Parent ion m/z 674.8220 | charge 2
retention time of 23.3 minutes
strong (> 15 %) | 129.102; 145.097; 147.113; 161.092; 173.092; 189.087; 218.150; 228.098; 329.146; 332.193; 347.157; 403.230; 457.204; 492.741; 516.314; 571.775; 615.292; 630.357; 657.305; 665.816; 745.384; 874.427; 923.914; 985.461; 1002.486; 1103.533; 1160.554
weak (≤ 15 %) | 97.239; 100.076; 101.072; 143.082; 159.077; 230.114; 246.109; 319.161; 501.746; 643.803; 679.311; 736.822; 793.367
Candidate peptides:
- TSGTQEDNLANAK	0.99
Modifications: none; Explained intensity: 83%; Bond coverage: 11 of 12; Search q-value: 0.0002; Neutral mass: 1347.629 Da
Peak assignments: 147.113 = y1 +K, 218.150 = y2 +A, 332.193 = y3 +N, 403.230 = y4 +A, 516.314 = y5 +L, 630.357 = y6 +N, 745.384 = y7 +D, 874.427 = y8 +E, 1002.486 = y9 +Q, 501.746 = y9(2+), 1103.533 = y10 +T, 1160.554 = y11 +G, 189.087 = b2 +TS, 246.109 = b3 +G, 347.157 = b4 +T, 129.102 = y1-H2O, 985.461 = y9-NH3, 492.741 = y9-H2O(2+), 571.775 = y11-H2O(2+), 615.292 = y12-H2O(2+), 228.098 = b3-H2O, 329.146 = b4-H2O, 457.204 = b5-H2O, 161.092 = a2, 319.161 = a4, 665.816 = prec-H2O(2+), 159.077 = internal-GT, 230.114 = internal-TQ, 101.072 = immonium Q

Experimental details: This one is from Drosophila melanogaster. The protease used was trypsin. How were the spectra acquired? On Q Exactive Plus, using HCD.